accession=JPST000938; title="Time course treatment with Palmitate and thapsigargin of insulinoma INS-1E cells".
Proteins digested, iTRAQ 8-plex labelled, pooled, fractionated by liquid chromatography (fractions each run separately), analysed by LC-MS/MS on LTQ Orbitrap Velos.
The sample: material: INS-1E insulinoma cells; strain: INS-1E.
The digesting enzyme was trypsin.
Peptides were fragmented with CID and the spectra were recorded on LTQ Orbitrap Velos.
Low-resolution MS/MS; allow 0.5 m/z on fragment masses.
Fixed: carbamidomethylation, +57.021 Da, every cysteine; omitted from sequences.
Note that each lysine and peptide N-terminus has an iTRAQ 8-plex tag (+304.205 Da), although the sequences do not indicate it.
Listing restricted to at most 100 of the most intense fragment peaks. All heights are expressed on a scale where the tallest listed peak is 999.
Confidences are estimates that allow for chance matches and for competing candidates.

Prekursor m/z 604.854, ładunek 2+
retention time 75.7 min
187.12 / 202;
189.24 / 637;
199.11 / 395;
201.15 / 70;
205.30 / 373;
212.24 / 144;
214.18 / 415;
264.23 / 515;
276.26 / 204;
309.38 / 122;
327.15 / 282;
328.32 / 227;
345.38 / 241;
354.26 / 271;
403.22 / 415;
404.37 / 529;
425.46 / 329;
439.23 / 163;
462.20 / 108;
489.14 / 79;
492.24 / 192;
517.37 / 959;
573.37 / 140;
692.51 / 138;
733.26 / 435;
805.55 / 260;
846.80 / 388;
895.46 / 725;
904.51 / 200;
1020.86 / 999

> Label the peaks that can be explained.
189.24 -> y2 +GI; 276.26 -> y3 +S; 692.51 -> y7; 805.55 -> y8 +I; 404.37 -> b1 +V; 517.37 -> b2 +I; 846.80 -> b5 +TDL; 1020.86 -> b7 +SS; 345.38 -> y4-H2O; 573.37 -> y6-H2O

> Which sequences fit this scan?
VITDLSSGI
Reliability: 99%

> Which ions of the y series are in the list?
y2, y3, y7 and y8.

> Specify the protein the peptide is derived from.
CMP-N-acetylneuraminate-beta-1,4-galactoside alpha-2,3-sialyltransferase (St3gal3, Q02734, Rattus norvegicus), residues 366 to 374.

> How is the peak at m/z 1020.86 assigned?
m/z 1020.86 corresponds to b7, i.e. the first 7 residues (VITDLSS), charge 1+.